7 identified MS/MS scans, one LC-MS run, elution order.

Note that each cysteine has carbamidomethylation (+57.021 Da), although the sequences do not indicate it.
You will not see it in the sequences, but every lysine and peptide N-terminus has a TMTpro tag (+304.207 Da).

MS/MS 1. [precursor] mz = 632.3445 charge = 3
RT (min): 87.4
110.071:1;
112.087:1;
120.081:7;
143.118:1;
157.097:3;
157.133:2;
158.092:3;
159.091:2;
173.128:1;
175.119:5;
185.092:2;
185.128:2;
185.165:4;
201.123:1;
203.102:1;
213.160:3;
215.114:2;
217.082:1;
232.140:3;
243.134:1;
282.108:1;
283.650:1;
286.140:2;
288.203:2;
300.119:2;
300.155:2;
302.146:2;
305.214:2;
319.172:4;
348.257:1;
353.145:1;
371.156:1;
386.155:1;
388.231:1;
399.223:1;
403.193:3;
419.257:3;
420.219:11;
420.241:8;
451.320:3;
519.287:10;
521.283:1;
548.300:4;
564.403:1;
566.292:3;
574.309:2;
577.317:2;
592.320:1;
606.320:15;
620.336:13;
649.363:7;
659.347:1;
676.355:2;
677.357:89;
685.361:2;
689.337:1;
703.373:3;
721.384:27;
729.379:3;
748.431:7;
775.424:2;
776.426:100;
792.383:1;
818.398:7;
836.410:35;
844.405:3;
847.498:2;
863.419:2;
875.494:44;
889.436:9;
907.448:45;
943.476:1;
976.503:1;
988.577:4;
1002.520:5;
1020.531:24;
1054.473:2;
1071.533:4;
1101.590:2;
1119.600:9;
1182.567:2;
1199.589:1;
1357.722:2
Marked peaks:
* 175.119 = y1 +R
* 232.140 = y2 +G
* 319.172 = y3 +S
* 420.219 = y4 +T
* 519.287 = y5 +V
* 620.336 = y6 +T
* 721.384 = y7 +T
* 836.410 = y8 +D
* 907.448 = y9 +A
* 1020.531 = y10 +L
* 1119.600 = y11 +V
* 420.241 = b1 +D
* 606.320 = b2 +W
* 677.357 = b3 +A
* 776.426 = b4 +V
* 875.494 = b5 +V
* 988.577 = b6 +L
* 158.092 = y1-NH3
* 215.114 = y2-NH3
* 302.146 = y3-NH3
* 403.193 = y4-NH3
* 703.373 = y7-H2O
* 818.398 = y8-H2O
* 889.436 = y9-H2O
* 1002.520 = y10-H2O
* 1101.590 = y11-H2O
* 659.347 = b3-H2O
* 649.363 = a3
* 748.431 = a4
* 847.498 = a5
* 157.133 = int. LA-CO
* 173.128 = int. TV-CO
* 185.092 = int. TT-H2O
* 185.128 = int. LA
* 185.165 = int. VL-CO
* 201.123 = int. TV
* 203.102 = int. TT
* 213.160 = int. VL
* 217.082 = int. DT
* 300.155 = int. LAD
* 399.223 = int. VLAD
* 112.087 = imm(R-NH3)
* 159.091 = imm(W)
* 305.214 = whole tag
Sequence: DWAVVLADTTVTSGR, probability 99%
PTMs: only the fixed ones; Monoisotopic mass: 1894.0121 Da; Precursor neutral mass: 1894.012 Da

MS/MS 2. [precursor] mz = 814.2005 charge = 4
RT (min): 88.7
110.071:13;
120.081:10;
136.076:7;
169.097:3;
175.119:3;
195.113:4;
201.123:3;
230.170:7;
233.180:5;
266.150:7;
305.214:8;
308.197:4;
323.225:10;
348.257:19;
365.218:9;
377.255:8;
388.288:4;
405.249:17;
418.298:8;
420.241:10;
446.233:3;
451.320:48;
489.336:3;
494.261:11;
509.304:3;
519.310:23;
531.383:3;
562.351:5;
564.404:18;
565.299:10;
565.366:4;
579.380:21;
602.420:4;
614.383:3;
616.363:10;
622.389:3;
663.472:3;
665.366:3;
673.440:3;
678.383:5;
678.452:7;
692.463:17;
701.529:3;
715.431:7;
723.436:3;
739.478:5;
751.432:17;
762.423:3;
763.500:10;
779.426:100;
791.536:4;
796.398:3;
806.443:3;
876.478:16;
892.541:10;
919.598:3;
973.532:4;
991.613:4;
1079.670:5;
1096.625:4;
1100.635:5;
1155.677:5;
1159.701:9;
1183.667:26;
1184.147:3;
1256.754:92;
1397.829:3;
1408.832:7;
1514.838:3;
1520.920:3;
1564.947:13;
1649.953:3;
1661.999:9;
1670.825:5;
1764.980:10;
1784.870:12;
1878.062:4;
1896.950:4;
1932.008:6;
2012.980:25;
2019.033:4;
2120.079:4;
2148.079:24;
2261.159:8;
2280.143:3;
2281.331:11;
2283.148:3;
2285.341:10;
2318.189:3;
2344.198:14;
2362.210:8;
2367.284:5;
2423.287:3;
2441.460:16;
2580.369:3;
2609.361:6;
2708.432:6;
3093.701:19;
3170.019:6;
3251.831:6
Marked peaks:
* 451.320 = y1 +K
* 564.404 = y2 +L
* 692.463 = y3 +Q
* 418.298 = b1 +L
* 565.366 = b2 +F
* 678.452 = b3 +I
* 791.536 = b4 +L
* 919.598 = b5 +Q
* 1932.008 = b14
* 2019.033 = b15 +S
* 2148.079 = b16 +E
* 2261.159 = b17 +L
* 2362.210 = b18 +T
* 2344.198 = b18-H2O
* 2120.079 = a16
* 120.081 = imm(F)
* 305.214 = whole tag
Sequence: LFILQGPEEDREAESELTVTQLK, probability 99%
PTMs: only the fixed ones; Monoisotopic mass: 3252.7739 Da; Precursor neutral mass: 3252.773 Da
Apparently also in the isolation window: DVPYPPPLPPAVEAIQK, charge 3, m/z 813.81; its peaks: b2 519.310, y2 579.380, b3 616.363, y4 763.500, b4 779.426, b5 876.478, y5 892.541, b6 973.532, y6 991.613, y8 1159.701, b8 1183.667, y9 1256.754

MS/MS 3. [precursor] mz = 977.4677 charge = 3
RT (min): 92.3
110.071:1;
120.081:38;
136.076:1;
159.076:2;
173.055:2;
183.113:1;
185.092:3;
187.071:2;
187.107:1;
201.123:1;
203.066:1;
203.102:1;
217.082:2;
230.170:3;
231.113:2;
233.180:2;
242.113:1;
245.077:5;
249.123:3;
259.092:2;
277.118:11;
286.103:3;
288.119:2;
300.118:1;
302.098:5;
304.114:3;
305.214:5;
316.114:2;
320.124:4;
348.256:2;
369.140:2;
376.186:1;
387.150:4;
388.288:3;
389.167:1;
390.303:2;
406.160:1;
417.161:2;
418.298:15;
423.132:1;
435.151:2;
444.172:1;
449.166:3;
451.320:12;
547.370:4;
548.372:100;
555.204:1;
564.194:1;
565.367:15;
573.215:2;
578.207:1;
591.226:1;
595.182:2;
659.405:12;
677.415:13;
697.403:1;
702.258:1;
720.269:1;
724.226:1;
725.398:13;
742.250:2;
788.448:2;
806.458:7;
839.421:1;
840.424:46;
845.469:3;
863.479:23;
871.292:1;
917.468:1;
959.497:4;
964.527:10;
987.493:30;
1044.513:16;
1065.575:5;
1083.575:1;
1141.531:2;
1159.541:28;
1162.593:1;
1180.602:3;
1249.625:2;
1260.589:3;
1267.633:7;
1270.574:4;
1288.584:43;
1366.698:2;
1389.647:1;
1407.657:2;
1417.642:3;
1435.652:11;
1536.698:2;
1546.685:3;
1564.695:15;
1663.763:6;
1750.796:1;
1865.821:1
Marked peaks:
* 451.320 = y1 +K
* 548.372 = y2 +P
* 677.415 = y3 +E
* 806.458 = y4 +E
* 863.479 = y5 +G
* 964.527 = y6 +T
* 1065.575 = y7 +T
* 1180.602 = y8 +D
* 1267.633 = y9 +S
* 1366.698 = y10 +V
* 418.298 = b1 +L
* 565.367 = b2 +F
* 725.398 = b3 +C
* 840.424 = b4 +D
* 987.493 = b5 +F
* 1044.513 = b6 +G
* 1159.541 = b7 +D
* 1288.584 = b8 +E
* 1435.652 = b9 +F
* 1564.695 = b10 +E
* 1663.763 = b11 +V
* 1750.796 = b12 +S
* 1865.821 = b13 +D
* 659.405 = y3-H2O
* 788.448 = y4-H2O
* 845.469 = y5-H2O
* 1162.593 = y8-H2O
* 1249.625 = y9-H2O
* 1141.531 = b7-H2O
* 1270.574 = b8-H2O
* 1417.642 = b9-H2O
* 1546.685 = b10-H2O
* 390.303 = a1
* 697.403 = a3
* 959.497 = a5
* 1260.589 = a8
* 1407.657 = a9
* 1536.698 = a10
* 159.076 = int. TG
* 173.055 = int. GD
* 185.092 = int. TT-H2O
* 187.071 = int. GE
* 187.107 = int. VS
* 203.066 = int. SD
* 203.102 = int. TT
* 217.082 = int. DT
* 245.077 = int. DE
* 249.123 = int. EF-CO
* 259.092 = int. EE
* 277.118 = int. EF
* 286.103 = int. SDT-H2O
* 288.119 = int. TGE
* 302.098 = int. GDE
* 304.114 = int. SDT
* 316.114 = int. GEE
* 320.124 = int. DFG
* 376.186 = int. FEV
* 389.167 = int. TTGE
* 406.160 = int. EFE
* 417.161 = int. TGEE
* 423.132 = int. FCD
* 435.151 = int. DFGD
* 449.166 = int. FGDE
* 120.081 = imm(F)
* 305.214 = whole tag
Sequence: LFCDFGDEFEVSDTTGEEPK, probability 99%
PTMs: only the fixed ones; Monoisotopic mass: 2929.3825 Da; Precursor neutral mass: 2929.381 Da

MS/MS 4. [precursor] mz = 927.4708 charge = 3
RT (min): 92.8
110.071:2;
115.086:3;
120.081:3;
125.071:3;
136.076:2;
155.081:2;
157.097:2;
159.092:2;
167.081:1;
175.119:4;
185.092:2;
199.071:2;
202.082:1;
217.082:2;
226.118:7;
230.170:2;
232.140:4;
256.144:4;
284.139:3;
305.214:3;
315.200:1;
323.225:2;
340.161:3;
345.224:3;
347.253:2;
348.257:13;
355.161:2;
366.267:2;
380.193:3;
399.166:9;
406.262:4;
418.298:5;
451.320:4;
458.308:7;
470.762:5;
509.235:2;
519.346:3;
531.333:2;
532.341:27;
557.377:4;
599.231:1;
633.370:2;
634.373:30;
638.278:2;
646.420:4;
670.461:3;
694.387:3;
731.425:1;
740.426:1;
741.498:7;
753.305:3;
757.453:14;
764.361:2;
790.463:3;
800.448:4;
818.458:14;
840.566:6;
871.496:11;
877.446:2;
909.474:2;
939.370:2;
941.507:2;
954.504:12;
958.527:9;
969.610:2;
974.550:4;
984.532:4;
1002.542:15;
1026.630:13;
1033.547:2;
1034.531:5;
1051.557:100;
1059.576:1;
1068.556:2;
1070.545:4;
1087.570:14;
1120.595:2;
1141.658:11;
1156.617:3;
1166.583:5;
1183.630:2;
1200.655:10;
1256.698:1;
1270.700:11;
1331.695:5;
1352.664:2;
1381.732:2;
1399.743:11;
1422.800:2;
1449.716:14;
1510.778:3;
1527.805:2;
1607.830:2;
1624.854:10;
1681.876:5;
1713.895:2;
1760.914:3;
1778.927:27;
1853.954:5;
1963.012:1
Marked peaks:
* 175.119 = y1 +R
* 694.387 = y6
* 954.504 = y8 +PY
* 1051.557 = y9 +P
* 1166.583 = y10 +D
* 1352.664 = y11 +W
* 1449.716 = y12 +P
* 418.298 = b1 +L
* 532.341 = b2 +N
* 757.453 = b4 +PQ
* 871.496 = b5 +N
* 958.527 = b6 +S
* 1087.570 = b7 +E
* 1200.655 = b8 +L
* 1331.695 = b9 +M
* 1033.547 = y9-H2O
* 1034.531 = y9-NH3
* 740.426 = b4-NH3
* 941.507 = b6-NH3
* 1070.545 = b7-NH3
* 1183.630 = b8-NH3
* 1059.576 = a7
* 157.097 = int. GV
* 199.071 = int. SE-H2O
* 202.082 = int. NS
* 217.082 = int. SE
* 226.118 = int. PQ
* 256.144 = int. PW-CO
* 284.139 = int. PW
* 340.161 = int. NPQ
* 399.166 = int. PWD
* 136.076 = imm(Y)
* 159.092 = imm(W)
* 305.214 = whole tag
Sequence: LNPQNSELMPWDPPYYSGVIR, probability 99%
PTMs: only the fixed ones; Monoisotopic mass: 2779.3964 Da; Precursor neutral mass: 2779.391 Da

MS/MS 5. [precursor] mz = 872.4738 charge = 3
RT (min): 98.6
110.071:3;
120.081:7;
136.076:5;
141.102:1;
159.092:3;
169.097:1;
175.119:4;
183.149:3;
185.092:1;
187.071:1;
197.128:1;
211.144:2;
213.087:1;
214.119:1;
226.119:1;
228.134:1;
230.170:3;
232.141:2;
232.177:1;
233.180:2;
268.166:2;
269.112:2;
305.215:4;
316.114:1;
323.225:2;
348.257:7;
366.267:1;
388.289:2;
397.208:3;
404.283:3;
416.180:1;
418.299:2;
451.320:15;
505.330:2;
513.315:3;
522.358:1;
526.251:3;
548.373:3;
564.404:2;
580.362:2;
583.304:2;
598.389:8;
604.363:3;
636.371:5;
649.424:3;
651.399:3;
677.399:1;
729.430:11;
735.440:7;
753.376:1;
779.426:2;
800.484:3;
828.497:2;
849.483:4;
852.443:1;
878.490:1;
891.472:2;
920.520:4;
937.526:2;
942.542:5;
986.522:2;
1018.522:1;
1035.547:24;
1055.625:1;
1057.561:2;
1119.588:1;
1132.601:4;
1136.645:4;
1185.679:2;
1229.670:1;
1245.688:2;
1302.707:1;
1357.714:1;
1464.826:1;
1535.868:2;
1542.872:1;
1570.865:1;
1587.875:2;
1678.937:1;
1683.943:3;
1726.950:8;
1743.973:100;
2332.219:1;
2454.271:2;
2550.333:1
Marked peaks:
* 451.320 = y1 +K
* 598.389 = y2 +F
* 729.430 = y3 +M
* 828.497 = y4 +V
* 942.542 = y5 +N
* 1055.625 = y6 +I
* 404.283 = b1 +V
* 505.330 = b2 +T
* 636.371 = b3 +M
* 735.440 = b4 +V
* 849.483 = b5 +N
* 920.520 = b6 +A
* 1035.547 = b7 +D
* 1132.601 = b8 +P
* 1245.688 = b9 +L
* 1302.707 = b10 +G
* 1018.522 = b7-NH3
* 268.166 = int. PLG
* 316.114 = int. GEE
* 397.208 = int. ADPL
* 526.251 = int. PLGEE
* 120.081 = imm(F)
* 305.215 = whole tag
Sequence: VTMVNADPLGEEINVMFK, probability 99%
PTMs: only the fixed ones; Monoisotopic mass: 2614.3996 Da; Precursor neutral mass: 2614.400 Da

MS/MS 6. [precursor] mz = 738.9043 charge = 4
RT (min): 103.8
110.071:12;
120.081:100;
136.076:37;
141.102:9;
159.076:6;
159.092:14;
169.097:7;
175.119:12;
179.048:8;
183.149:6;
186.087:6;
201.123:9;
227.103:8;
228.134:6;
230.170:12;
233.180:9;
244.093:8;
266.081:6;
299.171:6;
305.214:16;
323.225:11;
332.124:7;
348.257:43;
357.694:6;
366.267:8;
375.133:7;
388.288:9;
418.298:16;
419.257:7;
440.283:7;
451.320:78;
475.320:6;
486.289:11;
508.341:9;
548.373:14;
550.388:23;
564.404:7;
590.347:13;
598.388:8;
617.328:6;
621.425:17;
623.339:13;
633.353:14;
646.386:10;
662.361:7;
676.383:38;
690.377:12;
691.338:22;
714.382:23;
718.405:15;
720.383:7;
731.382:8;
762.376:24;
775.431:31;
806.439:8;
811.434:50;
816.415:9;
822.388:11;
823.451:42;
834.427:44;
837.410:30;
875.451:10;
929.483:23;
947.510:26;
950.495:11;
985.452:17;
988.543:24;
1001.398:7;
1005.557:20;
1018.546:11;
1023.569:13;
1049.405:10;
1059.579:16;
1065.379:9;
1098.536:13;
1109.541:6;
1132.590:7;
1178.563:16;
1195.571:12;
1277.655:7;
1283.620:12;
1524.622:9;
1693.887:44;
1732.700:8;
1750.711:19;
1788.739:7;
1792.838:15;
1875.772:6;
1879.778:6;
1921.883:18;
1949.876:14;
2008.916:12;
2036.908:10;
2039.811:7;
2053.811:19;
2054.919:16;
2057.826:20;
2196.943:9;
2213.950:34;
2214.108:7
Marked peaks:
* 451.320 = y1 +K
* 550.388 = y2 +V
* 621.425 = y3 +A
* 419.257 = b1 +N
* 633.353 = b3 +VD
* 720.383 = b4 +S
* 834.427 = b5 +N
* 947.510 = b6 +L
* 1018.546 = b7 +A
* 1132.590 = b8 +N
* 816.415 = b5-H2O
* 2214.108 = b18-NH3
* 305.214 = whole tag
Sequence: NVDSNLANLIMNEIVDNGTAVK, probability 90%
PTMs: only the fixed ones; Monoisotopic mass: 2951.5883 Da; Precursor neutral mass: 2951.588 Da

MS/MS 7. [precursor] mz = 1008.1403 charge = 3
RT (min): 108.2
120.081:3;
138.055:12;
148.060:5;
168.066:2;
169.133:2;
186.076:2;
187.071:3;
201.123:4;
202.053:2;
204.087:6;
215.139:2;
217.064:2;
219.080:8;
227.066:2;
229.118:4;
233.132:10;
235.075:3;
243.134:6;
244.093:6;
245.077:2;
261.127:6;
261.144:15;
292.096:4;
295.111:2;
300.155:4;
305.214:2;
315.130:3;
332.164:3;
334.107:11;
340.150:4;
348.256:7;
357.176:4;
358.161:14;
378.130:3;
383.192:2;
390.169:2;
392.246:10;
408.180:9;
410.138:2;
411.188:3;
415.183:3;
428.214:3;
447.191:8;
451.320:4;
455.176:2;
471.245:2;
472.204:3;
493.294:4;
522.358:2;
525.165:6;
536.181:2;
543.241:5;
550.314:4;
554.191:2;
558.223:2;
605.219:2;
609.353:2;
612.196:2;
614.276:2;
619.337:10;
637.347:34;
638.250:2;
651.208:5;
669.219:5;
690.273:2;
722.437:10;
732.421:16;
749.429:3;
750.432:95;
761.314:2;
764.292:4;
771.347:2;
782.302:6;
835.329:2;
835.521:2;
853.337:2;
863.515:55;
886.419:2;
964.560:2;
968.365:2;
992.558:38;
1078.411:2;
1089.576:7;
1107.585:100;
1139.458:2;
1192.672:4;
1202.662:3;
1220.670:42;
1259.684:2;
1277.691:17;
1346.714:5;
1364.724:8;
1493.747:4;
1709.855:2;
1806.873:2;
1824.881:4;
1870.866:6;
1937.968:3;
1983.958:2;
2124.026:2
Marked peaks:
* 148.060 = y1 +E
* 261.144 = y2 +L
* 408.180 = y3 +M(+15.99)
* 392.246 = b1 +S
* 493.294 = b2 +T
* 550.314 = b3 +G
* 637.347 = b4 +S
* 750.432 = b5 +I
* 863.515 = b6 +L
* 992.558 = b7 +E
* 1107.585 = b8 +D
* 1220.670 = b9 +I
* 1277.691 = b10 +G
* 1364.724 = b11 +S
* 243.134 = y2-H2O
* 390.169 = y3-H2O
* 886.419 = y8-CH4SO
* 619.337 = b4-H2O
* 732.421 = b5-H2O
* 1089.576 = b8-H2O
* 1202.662 = b9-H2O
* 1259.684 = b10-H2O
* 1346.714 = b11-H2O
* 1493.747 = b12-H2O
* 1709.855 = b14-CH4SO
* 1824.881 = b15-CH4SO
* 1870.866 = b15-H2O
* 1937.968 = b16-CH4SO
* 1983.958 = b16-H2O
* 2124.026 = b18-CH4SO
* 609.353 = a4
* 722.437 = a5
* 835.521 = a6
* 964.560 = a7
* 1192.672 = a9
* 187.071 = int. AD
* 201.123 = int. SI
* 217.064 = int. SM(+15.99)-H2O
* 219.080 = int. AM(+15.99)
* 227.066 = int. ED-H2O
* 229.118 = int. DI
* 233.132 = int. M(+15.99)L-CO
* 235.075 = int. SM(+15.99)
* 244.093 = int. DQ
* 245.077 = int. ED
* 261.127 = int. M(+15.99)L
* 292.096 = int. GSM(+15.99)
* 295.111 = int. M(+15.99)F
* 300.155 = int. DLA
* 315.130 = int. ADQ
* 332.164 = int. AM(+15.99)L
* 334.107 = int. DAM(+15.99)
* 340.150 = int. LED-H2O
* 357.176 = int. DQL
* 358.161 = int. LED
* 378.130 = int. FDD
* 410.138 = int. M(+15.99)FD
* 415.183 = int. EDIG
* 428.214 = int. LADQ
* 447.191 = int. LDAM(+15.99)
* 471.245 = int. ILED
* 472.204 = int. DQLD
* 525.165 = int. M(+15.99)FDD
* 120.081 = imm(F)
* 305.214 = whole tag
Sequence: STGSILEDIGSM(+15.99)FDDLADQLDAM(+15.99)LE, probability 99%
PTMs: oxidation on M12 and oxidation on M23; Monoisotopic mass: 3021.4007 Da; Precursor neutral mass: 3021.399 Da

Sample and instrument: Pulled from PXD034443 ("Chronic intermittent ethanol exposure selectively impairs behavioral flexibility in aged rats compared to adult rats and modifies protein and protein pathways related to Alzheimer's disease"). The sample material stems from Rattus norvegicus. Sample details: material: hippocampus; time: aged (70 weeks old at start); tmt mix: ethanol gavage and water gavage rats; fraction: 17. Digestion: trypsin. Source instrument: Q Exactive HF.